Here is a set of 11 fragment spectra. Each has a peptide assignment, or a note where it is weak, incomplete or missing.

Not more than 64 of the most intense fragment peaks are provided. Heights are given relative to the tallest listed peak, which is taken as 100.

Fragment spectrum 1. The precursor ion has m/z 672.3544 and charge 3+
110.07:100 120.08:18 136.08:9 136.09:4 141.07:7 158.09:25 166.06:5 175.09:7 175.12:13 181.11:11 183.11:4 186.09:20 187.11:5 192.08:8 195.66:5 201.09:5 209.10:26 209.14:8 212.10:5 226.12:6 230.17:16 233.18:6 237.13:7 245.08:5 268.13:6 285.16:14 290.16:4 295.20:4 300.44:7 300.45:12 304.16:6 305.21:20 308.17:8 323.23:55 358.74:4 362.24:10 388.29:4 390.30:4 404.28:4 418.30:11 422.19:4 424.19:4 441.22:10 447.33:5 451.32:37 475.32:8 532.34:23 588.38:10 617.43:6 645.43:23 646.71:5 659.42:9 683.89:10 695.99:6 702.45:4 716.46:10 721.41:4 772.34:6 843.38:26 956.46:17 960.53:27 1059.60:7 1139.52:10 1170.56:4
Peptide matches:
1. (tmtpro)-INLAEDVLAW(ox)EHER, probability 75%
Fragment assignments:
H immonium: 110.07
y1-17: 158.09
y1: 175.12
internal-AE: 201.09
internal-ED: 245.08
y2: 304.16
intact tag: 305.21
a1: 390.30
b1: 418.30
y6^2: 422.19
y3-17: 424.19
y3: 441.22
b2: 532.34
a3: 617.43
b3: 645.43
b4: 716.46
y5: 772.34
y6: 843.38
y7: 956.46
b6: 960.53
b7: 1059.60
y9: 1170.56

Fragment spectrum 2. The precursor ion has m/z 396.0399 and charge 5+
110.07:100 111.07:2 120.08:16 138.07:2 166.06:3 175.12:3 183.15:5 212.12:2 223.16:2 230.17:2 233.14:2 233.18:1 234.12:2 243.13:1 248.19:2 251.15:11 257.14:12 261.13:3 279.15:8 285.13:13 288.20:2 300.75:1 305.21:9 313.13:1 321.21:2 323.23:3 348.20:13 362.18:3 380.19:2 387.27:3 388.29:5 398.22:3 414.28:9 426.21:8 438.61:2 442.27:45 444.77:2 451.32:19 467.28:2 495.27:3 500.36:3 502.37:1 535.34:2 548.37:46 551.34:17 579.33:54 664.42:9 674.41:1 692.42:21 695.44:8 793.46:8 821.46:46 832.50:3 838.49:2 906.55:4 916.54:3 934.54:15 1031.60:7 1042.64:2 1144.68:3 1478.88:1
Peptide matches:
1. (tmtpro)-HHLQ(deam)IPIHFPK(tmtpro), probability 99%
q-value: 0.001; Taxon: Homo sapiens
Fragment assignments:
H immonium: 110.07
F immonium: 120.08
internal-HL-28: 223.16
internal-LQ(deam): 243.13
internal-HL: 251.15
internal-HF-28: 257.14
internal-HF: 285.13
intact tag: 305.21
internal-PIH: 348.20
internal-HLQ(deam): 380.19
internal-IHF: 398.22
a1: 414.28
b1: 442.27
y1: 451.32
internal-PIHF: 495.27
y2: 548.37
a2: 551.34
b2: 579.33
a3: 664.42
b3-18: 674.41
b3: 692.42
y3: 695.44
a4: 793.46
b4: 821.46
y4: 832.50
a5: 906.55
b5-18: 916.54
b5: 934.54
b6: 1031.60
y6: 1042.64
b7: 1144.68

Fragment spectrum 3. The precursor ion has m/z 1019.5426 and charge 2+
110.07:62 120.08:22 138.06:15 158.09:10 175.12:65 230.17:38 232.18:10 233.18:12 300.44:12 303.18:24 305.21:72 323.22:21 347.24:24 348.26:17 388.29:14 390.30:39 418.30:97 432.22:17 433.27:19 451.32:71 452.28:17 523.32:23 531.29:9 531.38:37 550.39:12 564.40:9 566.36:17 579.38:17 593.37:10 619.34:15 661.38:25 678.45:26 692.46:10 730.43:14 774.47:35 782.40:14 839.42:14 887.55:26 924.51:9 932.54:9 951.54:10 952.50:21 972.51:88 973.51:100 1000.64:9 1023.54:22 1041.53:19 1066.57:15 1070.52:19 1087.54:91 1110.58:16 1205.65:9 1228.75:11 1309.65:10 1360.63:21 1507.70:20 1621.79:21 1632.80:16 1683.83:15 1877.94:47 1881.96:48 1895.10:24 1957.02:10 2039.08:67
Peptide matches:
1. (tmtpro)-LLFSADN(deam)NEVVVGAER, probability 99%
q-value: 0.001; Taxon: Homo sapiens
Fragment assignments:
F immonium: 120.08
y1-17: 158.09
y1: 175.12
intact tag: 305.21
a1: 390.30
b1: 418.30
y4: 432.22
y5: 531.29
b2: 531.38
b3: 678.45
b6: 951.54
y9: 972.51
y9+i: 973.51
b7: 1066.57
y10: 1087.54
b9: 1309.65
y13: 1360.63
y14: 1507.70

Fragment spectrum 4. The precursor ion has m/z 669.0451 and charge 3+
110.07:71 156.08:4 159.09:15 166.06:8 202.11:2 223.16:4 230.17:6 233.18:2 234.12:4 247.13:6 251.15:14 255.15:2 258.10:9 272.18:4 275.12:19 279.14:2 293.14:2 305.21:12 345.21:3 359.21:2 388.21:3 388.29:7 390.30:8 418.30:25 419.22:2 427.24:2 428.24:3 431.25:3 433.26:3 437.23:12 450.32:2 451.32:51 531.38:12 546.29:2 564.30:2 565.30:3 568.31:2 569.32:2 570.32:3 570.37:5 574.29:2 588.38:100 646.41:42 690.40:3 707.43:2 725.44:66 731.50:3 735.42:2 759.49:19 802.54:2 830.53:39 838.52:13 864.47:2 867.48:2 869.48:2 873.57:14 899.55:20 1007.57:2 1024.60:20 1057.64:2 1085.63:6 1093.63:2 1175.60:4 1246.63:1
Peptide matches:
1. [+304.2071]-LLDIAC[+47.9847]WIHHK[+304.2071], probability 40%
Fragment assignments:
H immonium: 110.07
W immonium: 159.09
internal-IH-28: 223.16
internal-HH-28: 247.13
internal-IH: 251.15
internal-HH: 275.12
intact tag: 305.21
internal-IHH: 388.21
a1: 390.30
b1: 418.30
internal-WIH: 437.23
y1: 451.32
b2: 531.38
y2-18: 570.37
internal-WIHH: 574.29
y2: 588.38
b3: 646.41
y3-18: 707.43
y3: 725.44
a4: 731.50
b4: 759.49
a5: 802.54
b5: 830.53
y4: 838.52
y5-17: 1007.57
y5: 1024.60
y6: 1175.60
y7: 1246.63

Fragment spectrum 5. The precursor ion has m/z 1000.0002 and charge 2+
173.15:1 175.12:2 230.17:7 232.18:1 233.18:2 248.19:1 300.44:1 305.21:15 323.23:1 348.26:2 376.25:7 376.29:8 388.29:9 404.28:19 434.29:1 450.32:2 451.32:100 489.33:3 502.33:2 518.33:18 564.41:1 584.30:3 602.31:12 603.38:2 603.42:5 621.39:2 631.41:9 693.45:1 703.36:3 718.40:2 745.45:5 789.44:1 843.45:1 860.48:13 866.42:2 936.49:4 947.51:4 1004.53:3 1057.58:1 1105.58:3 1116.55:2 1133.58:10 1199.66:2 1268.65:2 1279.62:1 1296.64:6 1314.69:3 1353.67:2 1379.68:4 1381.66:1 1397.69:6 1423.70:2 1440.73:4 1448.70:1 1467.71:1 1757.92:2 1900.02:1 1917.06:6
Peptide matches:
1. [+304.2071]-VNINDSGEYTC[+47.9847]K[+304.2071], probability 40%
Fragment assignments:
intact tag: 305.21
a1: 376.29
b1: 404.28
y1-17: 434.29
y1: 451.32
b2: 518.33
y2-18: 584.30
y2: 602.31
a3: 603.42
b3: 631.41
y3: 703.36
b4: 745.45
b5-17: 843.45
b5: 860.48
y4: 866.42
b6: 947.51
b7: 1004.53
a8: 1105.58
b8-17: 1116.55
b8: 1133.58
a9: 1268.65
b9-17: 1279.62
b9: 1296.64
b10-18: 1379.68
b10: 1397.69

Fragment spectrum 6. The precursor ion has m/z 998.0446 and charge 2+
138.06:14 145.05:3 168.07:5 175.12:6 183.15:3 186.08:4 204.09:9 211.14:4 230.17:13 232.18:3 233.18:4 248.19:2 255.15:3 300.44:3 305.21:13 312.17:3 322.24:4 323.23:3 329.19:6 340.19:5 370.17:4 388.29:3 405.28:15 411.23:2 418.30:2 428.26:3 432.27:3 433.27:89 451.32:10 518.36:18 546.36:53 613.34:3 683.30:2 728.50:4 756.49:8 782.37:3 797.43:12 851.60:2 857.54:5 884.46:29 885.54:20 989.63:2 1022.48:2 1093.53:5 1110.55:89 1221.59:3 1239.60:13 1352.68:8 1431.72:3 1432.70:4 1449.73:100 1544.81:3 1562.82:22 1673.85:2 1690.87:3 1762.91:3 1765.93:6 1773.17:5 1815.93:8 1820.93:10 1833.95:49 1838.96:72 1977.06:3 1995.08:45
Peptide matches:
1. (tmtpro)-QLPLEPESPSGQVGPR, probability 99%
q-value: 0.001; Taxon: Homo sapiens
Fragment assignments:
y1: 175.12
internal-LP-28: 183.15
internal-LP: 211.14
y2-17: 255.15
intact tag: 305.21
y3-17: 312.17
y3: 329.19
internal-PLE: 340.19
internal-PSGQ: 370.17
a1: 405.28
y4-17: 411.23
y4: 428.26
b1: 433.27
a2: 518.36
b2: 546.36
y6: 613.34
a4: 728.50
b4: 756.49
y8: 797.43
a5: 857.54
y9: 884.46
b5: 885.54
y11-17: 1093.53
y11: 1110.55
y12-18: 1221.59
y12: 1239.60
y13: 1352.68
y14-18: 1431.72
y14-17: 1432.70
y14: 1449.73
y15-18: 1544.81
y15: 1562.82
precursor: 1995.08

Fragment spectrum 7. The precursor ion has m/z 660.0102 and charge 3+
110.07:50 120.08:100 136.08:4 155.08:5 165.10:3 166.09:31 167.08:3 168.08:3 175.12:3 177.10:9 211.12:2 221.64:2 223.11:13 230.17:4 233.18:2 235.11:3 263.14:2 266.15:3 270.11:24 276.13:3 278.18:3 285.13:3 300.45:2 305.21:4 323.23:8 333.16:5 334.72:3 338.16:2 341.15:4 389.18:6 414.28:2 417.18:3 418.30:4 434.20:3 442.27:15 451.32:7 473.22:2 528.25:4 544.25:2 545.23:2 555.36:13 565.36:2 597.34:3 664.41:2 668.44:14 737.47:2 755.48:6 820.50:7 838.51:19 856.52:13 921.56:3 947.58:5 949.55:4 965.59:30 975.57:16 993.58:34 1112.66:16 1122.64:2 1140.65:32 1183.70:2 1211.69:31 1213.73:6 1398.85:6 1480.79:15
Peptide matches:
1. (tmtpro)-HLISTHFAPGDFQGF, probability 99%
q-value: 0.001; Taxon: Homo sapiens; Peptide ends: one end was not made by the enzyme
Fragment assignments:
H immonium: 110.07
F immonium: 120.08
internal-PG: 155.08
y1: 166.09
b1^2: 221.64
y2: 223.11
internal-PGD: 270.11
internal-FQ: 276.13
b2^2: 278.18
internal-HF: 285.13
intact tag: 305.21
y3-18: 333.16
b3^2: 334.72
internal-APGD: 341.15
a1: 414.28
internal-PGDF: 417.18
b1: 442.27
internal-STHF: 473.22
internal-PGDFQ: 545.23
b2: 555.36
b8-18^2: 597.34
b3: 668.44
b4-18: 737.47
b4: 755.48
b5-18: 838.51
b5: 856.52
a6: 965.59
b6-18: 975.57
b6: 993.58
a7: 1112.66
b7-18: 1122.64
b7: 1140.65
a8: 1183.70
b8: 1211.69
b11: 1480.79

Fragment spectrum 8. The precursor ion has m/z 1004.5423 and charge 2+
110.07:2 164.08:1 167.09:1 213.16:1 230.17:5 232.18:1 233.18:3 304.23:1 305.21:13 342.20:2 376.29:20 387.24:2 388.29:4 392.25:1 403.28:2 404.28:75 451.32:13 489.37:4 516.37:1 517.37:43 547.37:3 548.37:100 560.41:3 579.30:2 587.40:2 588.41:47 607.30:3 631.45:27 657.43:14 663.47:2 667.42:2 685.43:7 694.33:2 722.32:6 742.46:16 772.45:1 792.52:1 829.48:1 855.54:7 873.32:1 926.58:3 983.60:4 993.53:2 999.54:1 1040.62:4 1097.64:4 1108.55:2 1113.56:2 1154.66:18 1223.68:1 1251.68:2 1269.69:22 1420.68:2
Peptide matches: unidentified

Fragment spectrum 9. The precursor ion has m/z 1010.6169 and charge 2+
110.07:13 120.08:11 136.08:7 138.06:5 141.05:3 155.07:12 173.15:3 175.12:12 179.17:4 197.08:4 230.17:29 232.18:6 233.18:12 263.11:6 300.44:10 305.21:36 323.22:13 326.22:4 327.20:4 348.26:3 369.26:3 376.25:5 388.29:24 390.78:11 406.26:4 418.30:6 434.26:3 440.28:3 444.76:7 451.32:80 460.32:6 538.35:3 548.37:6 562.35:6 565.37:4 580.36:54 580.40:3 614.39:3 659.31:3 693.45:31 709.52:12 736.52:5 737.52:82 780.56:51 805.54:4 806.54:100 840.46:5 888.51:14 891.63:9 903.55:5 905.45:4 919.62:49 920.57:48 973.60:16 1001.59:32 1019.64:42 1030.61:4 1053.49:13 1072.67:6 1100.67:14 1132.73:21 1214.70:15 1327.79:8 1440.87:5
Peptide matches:
1. [+304.2071]-K[+304.2071]C[+47.9847]LVNLIEK[+304.2071], probability 40%
Fragment assignments:
intact tag: 305.21
internal-LVN: 327.20
internal-LVNL: 440.28
y1: 451.32
y2-18: 562.35
y2: 580.36
y3: 693.45
a1: 709.52
b1: 737.52
y4: 806.54
b2: 888.51
y5-17: 903.55
y5: 920.57
a3: 973.60
b3: 1001.59
y6: 1019.64
a4: 1072.67
b4: 1100.67
y7: 1132.73
b5: 1214.70
b6: 1327.79
b7: 1440.87

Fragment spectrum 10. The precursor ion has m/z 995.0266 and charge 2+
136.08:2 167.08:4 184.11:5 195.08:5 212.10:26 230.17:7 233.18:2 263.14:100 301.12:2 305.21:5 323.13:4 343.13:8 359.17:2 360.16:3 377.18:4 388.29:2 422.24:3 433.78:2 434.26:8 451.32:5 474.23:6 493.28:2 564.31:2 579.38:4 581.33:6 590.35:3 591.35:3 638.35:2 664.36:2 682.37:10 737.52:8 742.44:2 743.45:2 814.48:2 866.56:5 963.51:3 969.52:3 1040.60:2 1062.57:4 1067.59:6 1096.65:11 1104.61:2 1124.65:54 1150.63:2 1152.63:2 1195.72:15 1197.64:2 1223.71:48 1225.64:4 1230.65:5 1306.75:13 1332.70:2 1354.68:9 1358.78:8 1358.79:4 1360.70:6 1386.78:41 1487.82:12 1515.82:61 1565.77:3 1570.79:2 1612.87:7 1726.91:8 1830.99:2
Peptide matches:
1. (tmtpro)-K(tmtpro)EEEVYEPNPF, probability 99%
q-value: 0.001; Taxon: Homo sapiens; Peptide ends: one end was not made by the enzyme
Fragment assignments:
Y immonium: 136.08
internal-PN-28: 184.11
internal-PN: 212.10
y2: 263.14
intact tag: 305.21
y3-18: 359.17
y3-17: 360.16
y3: 377.18
y4: 474.23
b1: 737.52
b2: 866.56
a4: 1096.65
b4: 1124.65
a5: 1195.72
b5: 1223.71
a6: 1358.78
b6: 1386.78
a7: 1487.82
b7: 1515.82
b8: 1612.87
b9: 1726.91

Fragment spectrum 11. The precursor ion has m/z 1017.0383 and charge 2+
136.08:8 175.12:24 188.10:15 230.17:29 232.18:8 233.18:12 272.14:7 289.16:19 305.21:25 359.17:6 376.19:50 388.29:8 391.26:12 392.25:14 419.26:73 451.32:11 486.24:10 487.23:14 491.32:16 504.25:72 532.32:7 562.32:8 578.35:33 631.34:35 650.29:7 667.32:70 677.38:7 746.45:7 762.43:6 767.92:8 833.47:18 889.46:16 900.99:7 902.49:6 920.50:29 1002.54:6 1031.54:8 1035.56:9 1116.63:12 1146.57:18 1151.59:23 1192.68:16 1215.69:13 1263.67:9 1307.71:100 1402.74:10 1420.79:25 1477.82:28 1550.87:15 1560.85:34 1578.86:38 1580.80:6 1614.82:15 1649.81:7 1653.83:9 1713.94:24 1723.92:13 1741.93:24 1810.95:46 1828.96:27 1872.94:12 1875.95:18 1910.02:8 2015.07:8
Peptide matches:
1. (tmtpro)-NPDK(tmtpro)EDLGTYSVS, probability 99%
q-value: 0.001; Taxon: Homo sapiens; Peptide ends: one end was not made by the enzyme
Fragment assignments:
Y immonium: 136.08
intact tag: 305.21
a1: 391.26
b1: 419.26
b3: 631.34
internal-DK(tmtpro)E: 677.38
internal-PDK(tmtpro)ED: 889.46
internal-PDK(tmtpro)EDL: 1002.54
b5: 1192.68
b6: 1307.71
y10: 1402.74
b7: 1420.79
b8: 1477.82
a9: 1550.87
b9-18: 1560.85
b9: 1578.86
y12: 1614.82
a10: 1713.94
b10-18: 1723.92
b10: 1741.93
b11-18: 1810.95
b11: 1828.96
b12-18: 1910.02

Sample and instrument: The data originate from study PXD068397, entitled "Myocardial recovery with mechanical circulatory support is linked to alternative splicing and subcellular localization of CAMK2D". Sample species: Homo sapiens. Digestion protease: trypsin. MS instrument: Q Exactive HF-X. Fragment peaks have been charge-reduced to 1+ wherever their charge could be determined.